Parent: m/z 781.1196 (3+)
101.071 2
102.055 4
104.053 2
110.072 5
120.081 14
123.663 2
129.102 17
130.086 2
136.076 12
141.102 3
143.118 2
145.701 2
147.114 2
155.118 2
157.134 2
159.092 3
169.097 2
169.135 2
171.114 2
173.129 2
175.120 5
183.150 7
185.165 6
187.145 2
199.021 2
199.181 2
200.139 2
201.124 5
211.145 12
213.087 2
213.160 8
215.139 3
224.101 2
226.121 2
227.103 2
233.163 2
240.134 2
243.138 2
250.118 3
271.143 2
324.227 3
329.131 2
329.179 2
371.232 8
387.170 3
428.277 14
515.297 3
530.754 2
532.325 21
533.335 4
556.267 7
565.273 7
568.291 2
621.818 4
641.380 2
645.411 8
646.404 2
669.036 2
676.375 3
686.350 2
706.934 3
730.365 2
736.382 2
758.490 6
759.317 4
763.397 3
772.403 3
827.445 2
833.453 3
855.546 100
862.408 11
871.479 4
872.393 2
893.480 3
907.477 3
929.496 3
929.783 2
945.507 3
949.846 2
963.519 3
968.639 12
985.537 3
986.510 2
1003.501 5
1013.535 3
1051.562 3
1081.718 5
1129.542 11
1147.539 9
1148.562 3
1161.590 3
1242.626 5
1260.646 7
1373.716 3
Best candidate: IVASPGC[Propionamide]YPTSILLPLIPLFR [likely]
Neutral mass: 2340.337 Da
Assignments: 120.081 -> imm F; 136.076 -> imm Y; 143.118 -> internal VA-CO; 171.114 -> internal VA; 173.129 -> internal SI-CO; 175.120 -> y1+; 183.150 -> internal LP-CO; 185.165 -> a2+; 201.124 -> internal SI; 211.145 -> internal LP; 213.160 -> b2+; 324.227 -> internal LLP; 329.131 -> internal PGC[Propionamide]; 371.232 -> b4+; 428.277 -> y7++; 515.297 -> y4-NH3+; 532.325 -> y4+; 645.411 -> y5+; 758.490 -> y6+; 855.546 -> y7+; 862.408 -> b8+; 968.639 -> y8+; 1081.718 -> y9+; 1129.542 -> b11-H2O+; 1147.539 -> b11+; 1242.626 -> b12-H2O+; 1260.646 -> b12+; 1373.716 -> b13+

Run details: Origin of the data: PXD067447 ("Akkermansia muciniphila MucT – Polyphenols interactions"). This sample is of Akkermansia muciniphila ATCC BAA-835 origin. Experimental condition: strain: MucT (ATCC BAA-835); material: cells; medium: basal medium; treatment: vehicle control; time: 12 h. Digest: trypsin. These are HCD spectra acquired on Orbitrap Exploris 480.